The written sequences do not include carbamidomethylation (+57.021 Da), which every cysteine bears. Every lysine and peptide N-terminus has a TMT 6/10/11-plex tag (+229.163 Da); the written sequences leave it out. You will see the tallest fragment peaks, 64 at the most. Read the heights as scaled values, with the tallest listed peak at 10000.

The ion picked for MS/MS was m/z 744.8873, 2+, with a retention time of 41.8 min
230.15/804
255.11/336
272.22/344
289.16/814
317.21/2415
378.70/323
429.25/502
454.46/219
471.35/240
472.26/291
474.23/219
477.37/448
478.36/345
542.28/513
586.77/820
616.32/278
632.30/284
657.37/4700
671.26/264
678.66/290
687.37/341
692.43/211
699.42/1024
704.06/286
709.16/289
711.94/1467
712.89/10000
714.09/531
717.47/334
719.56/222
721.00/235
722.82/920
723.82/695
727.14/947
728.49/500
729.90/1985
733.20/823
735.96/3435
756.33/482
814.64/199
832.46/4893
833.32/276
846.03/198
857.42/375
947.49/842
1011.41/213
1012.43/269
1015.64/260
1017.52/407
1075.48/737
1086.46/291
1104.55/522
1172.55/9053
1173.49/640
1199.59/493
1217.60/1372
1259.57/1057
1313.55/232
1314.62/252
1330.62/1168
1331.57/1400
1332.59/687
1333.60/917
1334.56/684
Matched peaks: [(272.22, "y2"), (472.26, "y4"), (632.30, "y5"), (733.20, "y6"), (832.46, "y7"), (947.49, "y8"), (474.23, "y8²⁺"), (1075.48, "y10"), (1172.55, "y11"), (586.77, "y11²⁺"), (317.21, "b1"), (471.35, "b3"), (542.28, "b4"), (657.37, "b5"), (756.33, "b6"), (857.42, "b7"), (1017.52, "b8"), (1104.55, "b9"), (1217.60, "b10"), (1314.62, "b11"), (255.11, "y2-NH3"), (1086.46, "b9-H2O"), (1199.59, "b10-H2O"), (289.16, "a1"), (728.49, "a6"), (735.96, "p-H2O²⁺"), (833.32, "y7 isotope"), (1173.49, "y11 isotope")]
Candidates, best first:
  SPGADVTCSLPR (99%)
Modifications: only the fixed ones; Elemental formula: C59[13C]4H106N17[15N]O21S; Calculated monoisotopic mass: 1487.7605 Da; Share of listed intensity explained: 55%; Bond coverage: 11 of 11; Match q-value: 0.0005; From protein: Autophagy-related protein 2 homolog B (ATG2B, Q96BY7); Stretches of unproven order: none

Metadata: The sample material stems from Homo sapiens. The sample: run type: fraction series; strain: Jurkat; material: cells; health: T-cell acute lymphoblastic leukemia cell line; time: 4 hours; tmt channels: vehicle (DMSO) x3, ALV1 1 µM, ALV2 1 µM; fraction: 2. The protease here was trypsin. These are CID spectra acquired on Orbitrap Fusion Lumos. The fragment scans are low resolution (about ±0.5 m/z).